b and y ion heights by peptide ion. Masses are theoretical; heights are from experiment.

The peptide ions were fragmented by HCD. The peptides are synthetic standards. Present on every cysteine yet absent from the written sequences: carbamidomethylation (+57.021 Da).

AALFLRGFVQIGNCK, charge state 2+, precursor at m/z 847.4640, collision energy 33
[147.113,470] = y1, [256.166,220] = b3, [307.143,999] = y2, [421.186,280] = y3, [478.208,919] = y4
[591.292,539] = y5, [672.419,200] = b6, [729.441,170] = b7, [876.509,330] = b8, [975.577,549] = b9
[1103.636,909] = b10, [1216.720,500] = b11, [1273.742,320] = b12, [1387.784,549] = b13, [1438.762,280] = y12

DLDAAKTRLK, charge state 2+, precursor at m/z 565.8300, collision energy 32
[147.113,92] = y1, [229.118,569] = b2, [260.197,46] = y2, [323.224,46] = y5++, [344.145,907] = b3
[358.742,123] = y6++, [394.261,615] = y7++, [415.182,261] = b4, [416.298,108] = y3, [436.235,184] = b8++
[451.775,860] = y8++, [486.219,61] = b5, [492.777,61] = b9++, [508.317,507] = y9++, [517.346,676] = y4
[645.441,830] = y5, [716.478,999] = y6, [787.515,692] = y7, [871.463,61] = b8, [902.542,999] = y8
[984.547,31] = b9

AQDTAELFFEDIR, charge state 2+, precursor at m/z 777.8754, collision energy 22
[175.119,110] = y1, [200.103,539] = b2, [288.203,290] = y2, [315.130,250] = b3, [403.230,80] = y3
[416.178,220] = b4, [487.215,210] = b5, [532.273,200] = y4, [616.257,220] = b6, [679.341,569] = y5
[729.341,270] = b7, [742.357,70] = y12++, [826.409,879] = y6, [876.410,230] = b8, [939.493,659] = y7
[1023.478,70] = b9, [1068.536,599] = y8, [1139.573,460] = y9, [1240.621,280] = y10, [1267.548,80] = b11
[1355.648,999] = y11

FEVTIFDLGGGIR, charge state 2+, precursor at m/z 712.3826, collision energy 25
[175.119,30] = y1, [277.118,589] = b2, [345.224,20] = y3, [376.187,200] = b3, [402.246,50] = y4
[459.267,120] = y5, [474.269,30] = y9++, [477.234,150] = b4, [524.793,10] = y10++, [574.327,70] = y11++
[590.318,110] = b5, [687.378,240] = y7, [737.387,20] = b6, [834.447,999] = y8, [852.414,30] = b7
[947.531,310] = y9, [965.498,10] = b8, [1048.579,559] = y10, [1147.647,290] = y11, [1276.690,20] = y12

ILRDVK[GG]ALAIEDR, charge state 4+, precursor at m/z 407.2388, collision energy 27
[175.119,180] = y1, [227.175,20] = b2, [266.640,60] = y4++, [290.146,270] = y2, [302.158,10] = y5++
[304.187,20] = b7+++, [383.277,10] = b3, [419.188,999] = y3, [420.259,60] = b6++, [455.777,150] = b7++
[512.319,70] = b8++, [532.273,350] = y4, [547.838,90] = b9++, [597.372,120] = b5, [603.310,250] = y5
[716.394,40] = y6, [787.431,40] = y7, [839.510,70] = b6, [910.547,110] = b7, [1094.668,20] = b9